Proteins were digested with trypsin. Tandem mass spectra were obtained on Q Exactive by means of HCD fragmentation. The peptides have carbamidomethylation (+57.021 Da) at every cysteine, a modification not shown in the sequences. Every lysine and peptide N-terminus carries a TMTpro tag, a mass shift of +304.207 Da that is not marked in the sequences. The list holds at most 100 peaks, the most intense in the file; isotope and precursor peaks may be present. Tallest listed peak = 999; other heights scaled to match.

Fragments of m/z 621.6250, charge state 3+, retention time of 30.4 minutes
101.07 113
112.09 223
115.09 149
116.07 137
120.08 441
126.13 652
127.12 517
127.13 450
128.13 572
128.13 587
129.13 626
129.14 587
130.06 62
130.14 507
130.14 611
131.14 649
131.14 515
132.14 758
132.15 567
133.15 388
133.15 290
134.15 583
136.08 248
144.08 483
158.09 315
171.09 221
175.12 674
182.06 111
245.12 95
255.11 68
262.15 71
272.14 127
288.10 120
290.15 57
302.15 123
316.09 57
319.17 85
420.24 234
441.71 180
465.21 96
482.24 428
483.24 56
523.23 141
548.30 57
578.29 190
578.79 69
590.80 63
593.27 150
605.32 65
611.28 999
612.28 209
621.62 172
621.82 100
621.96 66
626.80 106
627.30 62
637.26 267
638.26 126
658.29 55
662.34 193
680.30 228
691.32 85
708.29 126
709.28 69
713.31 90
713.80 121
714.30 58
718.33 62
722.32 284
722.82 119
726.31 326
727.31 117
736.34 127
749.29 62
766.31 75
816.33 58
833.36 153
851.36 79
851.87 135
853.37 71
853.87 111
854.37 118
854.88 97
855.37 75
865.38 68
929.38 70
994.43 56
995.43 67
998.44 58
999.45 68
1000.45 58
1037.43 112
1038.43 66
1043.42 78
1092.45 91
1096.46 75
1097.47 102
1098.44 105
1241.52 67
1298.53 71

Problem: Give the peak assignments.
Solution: {"101.07": "imm Q", "112.09": "imm R-NH3", "120.08": "imm F", "126.13": "reporter ion", "127.12": "reporter ion", "127.13": "reporter ion", "128.13": "reporter ion", "128.13": "reporter ion", "129.13": "reporter ion", "129.14": "reporter ion", "130.14": "reporter ion", "130.14": "reporter ion", "131.14": "reporter ion", "131.14": "reporter ion", "132.14": "reporter ion", "132.15": "reporter ion", "133.15": "reporter ion", "133.15": "reporter ion", "134.15": "reporter ion", "136.08": "imm Y", "158.09": "y1-NH3+", "175.12": "y1+", "245.12": "y2-NH3+", "262.15": "y2+", "272.14": "DR internal", "302.15": "y3-NH3+", "319.17": "y3+", "420.24": "b1+", "441.71": "y7++", "465.21": "y4-NH3+", "482.24": "y4+", "483.24": "y4+ isotope", "548.30": "b2+", "593.27": "y5-H2O+", "605.32": "b3+", "611.28": "y5+", "612.28": "y5+ isotope", "621.62": "precursor+++", "621.96": "precursor+++ isotope", "626.80": "b9++", "627.30": "b9++ isotope", "658.29": "y12++", "662.34": "b4+", "691.32": "b10++", "708.29": "y6-H2O+", "709.28": "y6-NH3+", "713.31": "y13-H2O++", "713.80": "y13-NH3++", "714.30": "y13-NH3++ isotope", "722.32": "y13++", "722.82": "y13++ isotope", "726.31": "y6+", "727.31": "y6+ isotope", "865.38": "y7-NH3+", "1037.43": "y9-NH3+", "1038.43": "y9-NH3+ isotope", "1241.52": "y11-NH3+", "1298.53": "y12-NH3+"}

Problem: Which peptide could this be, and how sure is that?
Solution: DQGGFGDRN[+0.9840]EYGSR [almost certain, 99%]

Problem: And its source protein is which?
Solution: Far upstream element-binding protein 2 (KHSRP, Q92945), residues 307 to 320.

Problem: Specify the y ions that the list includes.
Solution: y1, y2, y3, y4, y5, y6, y7, y12 and y13.

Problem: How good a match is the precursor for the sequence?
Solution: The calculated m/z is 621.6245, so the error is +0.9 ppm.

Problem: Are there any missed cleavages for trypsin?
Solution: Cleavage was missed after R8, for a total of 1.